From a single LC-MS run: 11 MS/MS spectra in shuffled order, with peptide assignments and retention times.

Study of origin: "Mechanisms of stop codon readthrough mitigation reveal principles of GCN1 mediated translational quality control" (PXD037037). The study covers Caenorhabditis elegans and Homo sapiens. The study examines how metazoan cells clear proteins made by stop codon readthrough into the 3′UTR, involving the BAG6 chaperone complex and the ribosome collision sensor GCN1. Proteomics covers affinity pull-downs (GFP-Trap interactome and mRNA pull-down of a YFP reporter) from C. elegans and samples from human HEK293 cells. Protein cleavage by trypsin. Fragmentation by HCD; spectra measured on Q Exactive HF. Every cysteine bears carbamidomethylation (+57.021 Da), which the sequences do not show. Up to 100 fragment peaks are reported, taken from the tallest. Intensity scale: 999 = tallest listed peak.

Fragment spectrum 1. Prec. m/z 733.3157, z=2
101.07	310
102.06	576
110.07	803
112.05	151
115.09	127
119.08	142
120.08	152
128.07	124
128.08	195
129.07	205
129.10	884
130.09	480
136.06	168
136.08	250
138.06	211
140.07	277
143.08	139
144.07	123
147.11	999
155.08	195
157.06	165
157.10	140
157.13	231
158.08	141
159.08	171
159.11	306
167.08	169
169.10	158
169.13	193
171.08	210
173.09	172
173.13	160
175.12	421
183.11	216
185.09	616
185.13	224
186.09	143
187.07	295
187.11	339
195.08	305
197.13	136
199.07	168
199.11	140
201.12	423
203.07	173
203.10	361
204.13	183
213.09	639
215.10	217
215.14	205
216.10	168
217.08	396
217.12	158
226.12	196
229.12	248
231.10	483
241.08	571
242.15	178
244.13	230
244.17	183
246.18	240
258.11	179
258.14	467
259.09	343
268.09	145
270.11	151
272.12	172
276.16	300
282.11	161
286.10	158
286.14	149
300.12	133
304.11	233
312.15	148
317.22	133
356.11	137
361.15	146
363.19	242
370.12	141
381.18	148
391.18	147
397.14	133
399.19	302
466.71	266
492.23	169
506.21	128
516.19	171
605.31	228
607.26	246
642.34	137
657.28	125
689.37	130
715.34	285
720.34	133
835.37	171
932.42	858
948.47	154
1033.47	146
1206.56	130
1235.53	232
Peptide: ETSDTPDLTDDEK (confidence 99%)
What each peak is:
147.11 → y1
276.16 → y2
391.18 → y3
506.21 → y4
607.26 → y5
720.34 → y6
835.37 → y7
932.42 → y8
466.71 → y8^2+
1033.47 → y9
1235.53 → y11
231.10 → b2
129.10 → y1-H2O
130.09 → y1-NH3
258.14 → y2-H2O
213.09 → b2-H2O
300.12 → b3-H2O
516.19 → b5-H2O
102.06 → a1
203.10 → a2
286.10 → internal TSD-H2O
304.11 → internal TSD
Retention time: 45.9 min

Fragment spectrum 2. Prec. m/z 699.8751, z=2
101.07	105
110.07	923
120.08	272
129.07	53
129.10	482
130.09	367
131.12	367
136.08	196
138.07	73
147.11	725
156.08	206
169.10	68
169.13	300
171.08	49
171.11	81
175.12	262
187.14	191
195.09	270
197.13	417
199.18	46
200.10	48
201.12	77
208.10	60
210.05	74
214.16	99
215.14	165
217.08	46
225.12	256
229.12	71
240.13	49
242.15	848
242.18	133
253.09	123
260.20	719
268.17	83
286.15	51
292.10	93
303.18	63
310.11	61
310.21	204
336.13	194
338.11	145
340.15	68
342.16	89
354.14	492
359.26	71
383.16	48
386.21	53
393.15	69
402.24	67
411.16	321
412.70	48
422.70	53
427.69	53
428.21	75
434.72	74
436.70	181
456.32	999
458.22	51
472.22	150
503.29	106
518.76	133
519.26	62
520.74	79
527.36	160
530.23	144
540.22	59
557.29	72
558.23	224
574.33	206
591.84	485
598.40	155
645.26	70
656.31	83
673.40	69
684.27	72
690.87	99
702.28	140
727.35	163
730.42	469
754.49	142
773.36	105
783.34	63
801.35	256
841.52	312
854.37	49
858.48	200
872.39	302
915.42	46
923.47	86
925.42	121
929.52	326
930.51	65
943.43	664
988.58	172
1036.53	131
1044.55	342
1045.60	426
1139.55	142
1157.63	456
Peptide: TDHGFSGVAAPVLK (confidence 99%)
What each peak is:
147.11 → y1
260.20 → y2
359.26 → y3
456.32 → y4
527.36 → y5
598.40 → y6
754.49 → y8
841.52 → y9
988.58 → y10
1045.60 → y11
591.84 → y12^2+
217.08 → b2
354.14 → b3
411.16 → b4
558.23 → b5
645.26 → b6
702.28 → b7
801.35 → b8
872.39 → b9
436.70 → b9^2+
943.43 → b10
472.22 → b10^2+
520.74 → b11^2+
1139.55 → b12
129.10 → y1-H2O
130.09 → y1-NH3
242.18 → y2-H2O
336.13 → b3-H2O
393.15 → b4-H2O
540.22 → b5-H2O
684.27 → b7-H2O
783.34 → b8-H2O
854.37 → b9-H2O
427.69 → b9-H2O^2+
925.42 → b10-H2O
530.23 → a5
773.36 → a8
690.87 → prec-H2O^2+
169.10 → internal AP
169.13 → internal PV-CO
171.11 → internal VA
195.09 → internal HG
197.13 → internal PV
240.13 → internal AAP
242.15 → internal VAA
253.09 → internal DH
268.17 → internal APV
310.11 → internal DHG
310.21 → internal PVL
342.16 → internal HGF
110.07 → H immonium
120.08 → F immonium
Retention time: 85.8 min

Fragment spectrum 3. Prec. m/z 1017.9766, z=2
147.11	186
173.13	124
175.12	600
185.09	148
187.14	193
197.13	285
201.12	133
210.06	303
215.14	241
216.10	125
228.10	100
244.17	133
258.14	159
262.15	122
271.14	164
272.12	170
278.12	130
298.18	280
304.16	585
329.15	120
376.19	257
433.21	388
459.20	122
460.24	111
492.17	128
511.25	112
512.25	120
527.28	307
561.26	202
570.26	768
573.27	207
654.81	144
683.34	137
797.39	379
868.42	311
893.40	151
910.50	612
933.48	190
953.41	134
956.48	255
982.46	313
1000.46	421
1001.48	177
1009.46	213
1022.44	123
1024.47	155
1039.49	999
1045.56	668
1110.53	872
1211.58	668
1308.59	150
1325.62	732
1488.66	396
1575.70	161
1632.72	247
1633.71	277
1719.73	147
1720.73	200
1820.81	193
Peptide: ITTSGSYNTAGNANLHEER (confidence 99%)
What each peak is:
175.12 → y1
304.16 → y2
433.21 → y3
570.26 → y4
683.34 → y5
797.39 → y6
868.42 → y7
982.46 → y8
1039.49 → y9
1110.53 → y10
1211.58 → y11
1325.62 → y12
1488.66 → y13
1575.70 → y14
1632.72 → y15
1820.81 → y17
215.14 → b2
460.24 → b5
511.25 → y9-H2O^2+
1308.59 → y12-NH3
654.81 → y12-NH3^2+
197.13 → b2-H2O
298.18 → b3-H2O
187.14 → a2
1009.46 → prec-NH3^2+
216.10 → internal NT
1633.71 → y15 isotope
Retention time: 45.1 min

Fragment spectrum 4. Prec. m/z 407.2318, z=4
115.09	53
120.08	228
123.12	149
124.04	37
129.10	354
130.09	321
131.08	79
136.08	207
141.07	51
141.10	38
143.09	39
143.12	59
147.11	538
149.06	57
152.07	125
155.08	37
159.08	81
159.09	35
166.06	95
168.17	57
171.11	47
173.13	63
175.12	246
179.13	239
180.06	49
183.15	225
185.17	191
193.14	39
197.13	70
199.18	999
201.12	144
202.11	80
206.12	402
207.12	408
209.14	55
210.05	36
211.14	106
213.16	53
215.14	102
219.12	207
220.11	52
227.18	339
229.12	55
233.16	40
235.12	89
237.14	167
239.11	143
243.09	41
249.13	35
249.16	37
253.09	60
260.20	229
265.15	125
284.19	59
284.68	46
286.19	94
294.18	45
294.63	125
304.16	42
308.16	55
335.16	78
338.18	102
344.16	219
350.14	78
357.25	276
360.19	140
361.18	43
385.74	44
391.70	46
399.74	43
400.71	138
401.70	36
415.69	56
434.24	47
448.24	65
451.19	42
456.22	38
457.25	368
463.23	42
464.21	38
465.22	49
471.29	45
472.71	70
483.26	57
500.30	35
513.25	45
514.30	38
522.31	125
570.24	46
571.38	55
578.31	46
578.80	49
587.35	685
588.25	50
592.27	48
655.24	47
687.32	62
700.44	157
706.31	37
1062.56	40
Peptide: LIVHTPHDLENPLK (confidence 99%)
What each peak is:
147.11 → y1
260.20 → y2
357.25 → y3
179.13 → y3^2+
471.29 → y4
483.26 → y8^2+
1062.56 → y9
227.18 → b2
399.74 → b7^2+
457.25 → b8^2+
578.31 → b10^2+
129.10 → y1-H2O
130.09 → y1-NH3
448.24 → b8-H2O^2+
199.18 → a2
338.18 → internal VHT
350.14 → internal PHD
451.19 → internal TPHD
592.27 → internal PHDLE
706.31 → internal PHDLEN
Retention time: 91.4 min

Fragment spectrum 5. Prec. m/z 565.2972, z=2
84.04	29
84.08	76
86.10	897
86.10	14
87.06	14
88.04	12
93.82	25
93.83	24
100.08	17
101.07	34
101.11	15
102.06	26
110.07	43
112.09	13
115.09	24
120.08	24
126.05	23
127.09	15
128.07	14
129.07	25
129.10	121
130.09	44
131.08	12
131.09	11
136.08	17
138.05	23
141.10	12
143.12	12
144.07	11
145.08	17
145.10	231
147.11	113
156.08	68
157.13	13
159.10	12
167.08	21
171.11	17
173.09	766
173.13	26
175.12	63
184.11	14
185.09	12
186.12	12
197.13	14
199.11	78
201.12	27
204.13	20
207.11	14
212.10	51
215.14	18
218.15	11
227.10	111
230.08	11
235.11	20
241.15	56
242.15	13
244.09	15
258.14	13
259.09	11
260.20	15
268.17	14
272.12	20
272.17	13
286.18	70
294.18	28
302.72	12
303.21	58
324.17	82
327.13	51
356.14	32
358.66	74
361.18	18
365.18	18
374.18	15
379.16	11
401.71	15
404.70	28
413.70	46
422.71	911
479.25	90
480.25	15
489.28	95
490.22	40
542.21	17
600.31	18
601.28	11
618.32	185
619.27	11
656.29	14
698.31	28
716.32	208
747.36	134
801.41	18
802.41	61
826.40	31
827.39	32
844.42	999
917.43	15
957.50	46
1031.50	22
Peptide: TAIPEEGERK (confidence 99%)
What each peak is:
147.11 → y1
303.21 → y2
489.28 → y4
618.32 → y5
747.36 → y6
374.18 → y6^2+
844.42 → y7
422.71 → y7^2+
957.50 → y8
479.25 → y8^2+
173.09 → b2
286.18 → b3
129.10 → y1-H2O
130.09 → y1-NH3
600.31 → y5-H2O
365.18 → y6-H2O^2+
826.40 → y7-H2O
413.70 → y7-H2O^2+
268.17 → b3-H2O
145.10 → a2
199.11 → internal PE-CO
227.10 → internal PE
259.09 → internal EE
356.14 → internal PEE
542.21 → internal PEEGE
698.31 → internal PEEGER
84.04 → E-H2O immonium
84.08 → K-NH3 immonium
86.10 → L/I immonium
101.11 → K immonium
102.06 → E immonium
112.09 → R-NH3 immonium
Retention time: 22.9 min

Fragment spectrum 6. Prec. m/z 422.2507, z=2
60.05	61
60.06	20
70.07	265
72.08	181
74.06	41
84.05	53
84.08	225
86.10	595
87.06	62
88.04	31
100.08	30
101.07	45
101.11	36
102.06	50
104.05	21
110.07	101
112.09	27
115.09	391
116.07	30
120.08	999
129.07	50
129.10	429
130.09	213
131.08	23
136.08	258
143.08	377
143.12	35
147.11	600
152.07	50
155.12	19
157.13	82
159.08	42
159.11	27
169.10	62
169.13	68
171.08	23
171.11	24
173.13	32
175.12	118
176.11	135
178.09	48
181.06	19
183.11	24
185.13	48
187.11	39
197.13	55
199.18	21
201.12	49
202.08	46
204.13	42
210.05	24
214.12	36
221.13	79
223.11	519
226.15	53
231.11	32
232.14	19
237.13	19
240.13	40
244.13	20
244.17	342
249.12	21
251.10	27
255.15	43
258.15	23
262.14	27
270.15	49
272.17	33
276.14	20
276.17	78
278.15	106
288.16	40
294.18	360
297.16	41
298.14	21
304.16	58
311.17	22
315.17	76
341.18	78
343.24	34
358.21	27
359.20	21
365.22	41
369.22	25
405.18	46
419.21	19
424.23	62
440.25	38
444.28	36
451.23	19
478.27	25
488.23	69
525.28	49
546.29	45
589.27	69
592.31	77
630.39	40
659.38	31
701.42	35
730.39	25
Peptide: AAASVTVPK (confidence 99%)
What each peak is:
147.11 → y1
244.17 → y2
343.24 → y3
444.28 → y4
630.39 → y6
701.42 → y7
143.08 → b2
214.12 → b3
129.10 → y1-H2O
130.09 → y1-NH3
226.15 → y2-H2O
115.09 → a2
240.13 → internal ASV-H2O
258.15 → internal ASV
270.15 → internal SVT-H2O
288.16 → internal SVT
60.05 → S immonium
70.07 → P immonium
72.08 → V immonium
74.06 → T immonium
84.08 → K-NH3 immonium
101.11 → K immonium
Retention time: 38.2 min

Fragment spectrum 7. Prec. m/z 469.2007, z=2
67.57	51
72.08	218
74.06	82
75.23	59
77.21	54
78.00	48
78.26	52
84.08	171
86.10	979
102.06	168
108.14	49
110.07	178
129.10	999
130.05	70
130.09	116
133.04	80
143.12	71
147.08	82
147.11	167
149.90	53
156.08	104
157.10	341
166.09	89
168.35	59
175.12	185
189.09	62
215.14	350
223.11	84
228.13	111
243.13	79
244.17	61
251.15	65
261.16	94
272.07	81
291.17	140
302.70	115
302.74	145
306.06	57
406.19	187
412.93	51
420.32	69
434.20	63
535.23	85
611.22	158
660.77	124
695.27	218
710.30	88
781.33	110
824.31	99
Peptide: IECEDGSK (confidence 99%)
What each peak is:
147.11 → y1
291.17 → y3
406.19 → y4
535.23 → y5
695.27 → y6
824.31 → y7
243.13 → b2
129.10 → y1-H2O
130.09 → y1-NH3
215.14 → a2
84.08 → K-NH3 immonium
86.10 → L/I immonium
102.06 → E immonium
133.04 → C(cam) immonium
Retention time: 3.4 min

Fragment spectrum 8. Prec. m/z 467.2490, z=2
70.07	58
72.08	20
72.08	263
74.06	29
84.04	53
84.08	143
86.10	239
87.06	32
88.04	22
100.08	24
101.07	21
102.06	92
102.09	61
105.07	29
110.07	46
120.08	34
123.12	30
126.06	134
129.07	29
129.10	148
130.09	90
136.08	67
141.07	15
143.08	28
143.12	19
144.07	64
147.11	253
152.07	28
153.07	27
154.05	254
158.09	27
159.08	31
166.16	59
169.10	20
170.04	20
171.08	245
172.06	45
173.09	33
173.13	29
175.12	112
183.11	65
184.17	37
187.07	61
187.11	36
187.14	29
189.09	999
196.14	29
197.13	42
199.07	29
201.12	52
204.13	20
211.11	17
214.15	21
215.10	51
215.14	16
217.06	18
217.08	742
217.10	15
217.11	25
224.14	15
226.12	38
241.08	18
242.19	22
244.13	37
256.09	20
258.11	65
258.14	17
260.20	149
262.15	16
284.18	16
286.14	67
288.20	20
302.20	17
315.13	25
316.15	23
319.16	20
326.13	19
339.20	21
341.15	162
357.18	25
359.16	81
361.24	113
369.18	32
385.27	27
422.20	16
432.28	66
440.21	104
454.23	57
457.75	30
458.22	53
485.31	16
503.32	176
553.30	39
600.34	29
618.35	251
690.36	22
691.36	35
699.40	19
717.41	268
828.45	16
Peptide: SEVDAATIK (confidence 99%)
What each peak is:
147.11 → y1
260.20 → y2
361.24 → y3
432.28 → y4
503.32 → y5
618.35 → y6
717.41 → y7
217.08 → b2
316.15 → b3
129.10 → y1-H2O
130.09 → y1-NH3
242.19 → y2-H2O
485.31 → y5-H2O
600.34 → y6-H2O
699.40 → y7-H2O
828.45 → y8-H2O
199.07 → b2-H2O
189.09 → a2
143.08 → internal AA
159.08 → internal DA-CO
173.09 → internal AT
187.07 → internal DA
187.11 → internal VD-CO
187.14 → internal TI-CO
197.13 → internal TI-H2O
215.10 → internal VD
215.14 → internal TI
226.12 → internal AAT-H2O
244.13 → internal AAT
258.11 → internal DAA
286.14 → internal VDA
357.18 → internal VDAA
359.16 → internal DAAT
72.08 → V immonium
74.06 → T immonium
84.04 → E-H2O immonium
84.08 → K-NH3 immonium
86.10 → L/I immonium
88.04 → D immonium
102.06 → E immonium
Retention time: 36.5 min

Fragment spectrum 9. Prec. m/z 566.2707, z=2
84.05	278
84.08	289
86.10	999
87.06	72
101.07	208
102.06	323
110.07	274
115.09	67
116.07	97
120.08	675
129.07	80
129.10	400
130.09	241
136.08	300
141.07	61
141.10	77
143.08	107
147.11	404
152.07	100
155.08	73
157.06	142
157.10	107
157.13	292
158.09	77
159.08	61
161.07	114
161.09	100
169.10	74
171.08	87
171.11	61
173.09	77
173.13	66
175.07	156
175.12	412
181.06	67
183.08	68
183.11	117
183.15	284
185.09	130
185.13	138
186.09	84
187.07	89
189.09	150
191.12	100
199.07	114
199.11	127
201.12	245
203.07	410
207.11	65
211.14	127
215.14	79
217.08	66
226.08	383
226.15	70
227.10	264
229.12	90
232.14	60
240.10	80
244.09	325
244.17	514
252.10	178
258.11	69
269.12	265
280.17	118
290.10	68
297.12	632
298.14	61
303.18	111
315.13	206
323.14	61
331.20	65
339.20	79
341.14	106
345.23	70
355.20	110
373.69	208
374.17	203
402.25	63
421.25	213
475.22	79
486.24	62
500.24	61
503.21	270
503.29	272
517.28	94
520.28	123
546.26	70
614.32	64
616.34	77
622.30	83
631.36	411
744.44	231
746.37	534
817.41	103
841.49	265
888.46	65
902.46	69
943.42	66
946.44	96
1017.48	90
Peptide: ENAAPEFEPK (confidence 99%)
What each peak is:
147.11 → y1
244.17 → y2
520.28 → y4
746.37 → y6
373.69 → y6^2+
817.41 → y7
888.46 → y8
244.09 → b2
315.13 → b3
129.10 → y1-H2O
130.09 → y1-NH3
226.15 → y2-H2O
355.20 → y3-H2O
226.08 → b2-H2O
297.12 → b3-H2O
102.06 → a1
298.14 → internal APE
374.17 → internal PEF
503.21 → internal PEFE
84.05 → E-H2O immonium
84.08 → K-NH3 immonium
87.06 → N immonium
120.08 → F immonium
Probable co-eluting peptide: IDGTQVGDVAR/2 at m/z 565.80, with y1 175.12, b2 229.12, y3 345.23, y5 517.28, y6 616.34, y9 902.46
Retention time: 50.3 min

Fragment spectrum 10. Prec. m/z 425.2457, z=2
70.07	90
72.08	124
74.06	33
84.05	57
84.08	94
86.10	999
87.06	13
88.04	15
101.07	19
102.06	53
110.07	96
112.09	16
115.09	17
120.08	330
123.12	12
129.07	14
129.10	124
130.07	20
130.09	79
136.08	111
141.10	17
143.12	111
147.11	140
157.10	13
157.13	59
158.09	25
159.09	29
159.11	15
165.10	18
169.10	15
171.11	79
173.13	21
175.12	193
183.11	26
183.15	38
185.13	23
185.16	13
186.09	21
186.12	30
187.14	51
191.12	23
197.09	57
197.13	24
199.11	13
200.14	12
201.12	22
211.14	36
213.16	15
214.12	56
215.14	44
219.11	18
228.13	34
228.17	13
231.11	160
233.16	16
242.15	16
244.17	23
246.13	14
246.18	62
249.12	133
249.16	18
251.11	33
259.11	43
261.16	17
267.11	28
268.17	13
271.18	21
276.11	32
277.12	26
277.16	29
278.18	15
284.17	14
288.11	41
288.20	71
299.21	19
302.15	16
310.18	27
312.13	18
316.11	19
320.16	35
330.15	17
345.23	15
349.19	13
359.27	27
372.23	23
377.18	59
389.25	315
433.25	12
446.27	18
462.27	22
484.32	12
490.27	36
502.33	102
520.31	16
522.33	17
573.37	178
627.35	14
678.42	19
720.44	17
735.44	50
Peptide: EFALTIR (confidence 99%)
What each peak is:
175.12 → y1
288.20 → y2
389.25 → y3
502.33 → y4
573.37 → y5
720.44 → y6
277.12 → b2
158.09 → y1-NH3
271.18 → y2-NH3
372.23 → y3-NH3
484.32 → y4-H2O
278.18 → y5-H2O^2+
259.11 → b2-H2O
330.15 → b3-H2O
102.06 → a1
249.12 → a2
320.16 → a3
157.13 → internal AL-CO
185.13 → internal AL
187.14 → internal LT-CO
191.12 → internal FA-CO
197.13 → internal LT-H2O
215.14 → internal LT
219.11 → internal FA
74.06 → T immonium
84.05 → E-H2O immonium
86.10 → L/I immonium
112.09 → R-NH3 immonium
120.08 → F immonium
Retention time: 96.1 min

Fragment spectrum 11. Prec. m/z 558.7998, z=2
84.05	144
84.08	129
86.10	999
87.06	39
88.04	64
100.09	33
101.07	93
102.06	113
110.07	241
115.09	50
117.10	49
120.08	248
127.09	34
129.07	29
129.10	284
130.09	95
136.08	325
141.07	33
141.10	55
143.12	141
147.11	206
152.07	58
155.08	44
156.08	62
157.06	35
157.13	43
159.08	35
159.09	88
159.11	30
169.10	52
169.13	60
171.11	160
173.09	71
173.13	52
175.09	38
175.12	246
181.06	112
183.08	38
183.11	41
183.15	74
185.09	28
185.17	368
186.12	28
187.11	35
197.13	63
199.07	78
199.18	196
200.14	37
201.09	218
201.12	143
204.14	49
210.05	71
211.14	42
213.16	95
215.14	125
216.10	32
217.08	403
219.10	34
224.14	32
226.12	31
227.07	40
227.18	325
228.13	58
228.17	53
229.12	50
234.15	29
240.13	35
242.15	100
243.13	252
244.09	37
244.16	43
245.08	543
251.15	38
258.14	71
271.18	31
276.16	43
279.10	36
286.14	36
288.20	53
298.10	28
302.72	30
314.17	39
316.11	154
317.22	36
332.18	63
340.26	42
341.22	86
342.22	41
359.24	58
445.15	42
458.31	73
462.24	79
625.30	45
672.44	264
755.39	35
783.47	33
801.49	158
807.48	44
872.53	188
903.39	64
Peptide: DEAELTVALR (confidence 99%)
What each peak is:
175.12 → y1
288.20 → y2
359.24 → y3
458.31 → y4
672.44 → y6
801.49 → y7
872.53 → y8
245.08 → b2
316.11 → b3
445.15 → b4
271.18 → y2-NH3
342.22 → y3-NH3
783.47 → y7-H2O
227.07 → b2-H2O
298.10 → b3-H2O
88.04 → a1
217.08 → a2
314.17 → internal AEL
84.05 → E-H2O immonium
86.10 → L/I immonium
102.06 → E immonium
Retention time: 95.4 min